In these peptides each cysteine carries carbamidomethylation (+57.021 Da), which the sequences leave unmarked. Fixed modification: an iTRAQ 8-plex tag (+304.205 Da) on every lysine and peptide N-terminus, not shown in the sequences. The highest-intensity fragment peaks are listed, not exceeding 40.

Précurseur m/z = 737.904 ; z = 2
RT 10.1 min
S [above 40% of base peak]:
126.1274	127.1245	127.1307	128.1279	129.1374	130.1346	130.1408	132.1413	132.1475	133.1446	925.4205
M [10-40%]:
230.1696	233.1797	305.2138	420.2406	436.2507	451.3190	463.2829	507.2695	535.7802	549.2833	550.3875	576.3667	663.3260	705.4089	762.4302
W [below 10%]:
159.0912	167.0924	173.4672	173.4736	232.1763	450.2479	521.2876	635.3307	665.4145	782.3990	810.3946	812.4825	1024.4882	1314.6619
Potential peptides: {"DENFDVK": "good"}
Modifications: only the fixed ones; Formula: C51[13C]14H103N15[15N]2O21; Cleavages seen: 6 of 6; Source protein: Peptidyl-prolyl cis-trans isomerase D (CPR5, P35176); Position in protein: 116-122; Species: Saccharomyces cerevisiae
Labelled peaks: tag ion 305.2138 | b1 420.2406 | y1 451.3190 | a2 521.2876 | b2 549.2833 | y2 550.3875 | a3 635.3307 | b3 663.3260 | y3 665.4145 | a4 782.3990 | b4 810.3946 | y4 812.4825 | b5 925.4205 | b6 1024.4882

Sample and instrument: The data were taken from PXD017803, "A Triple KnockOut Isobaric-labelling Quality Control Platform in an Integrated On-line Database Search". The biological source of the sample is Saccharomyces cerevisiae. Yeast digests labelled with TMTpro following the SL-TMT protocol; analysed on Orbitrap Fusion/Fusion Lumos by real-time search SPS-MS3 or high-resolution MS2. Proteins were digested with trypsin. The fragments were produced by HCD.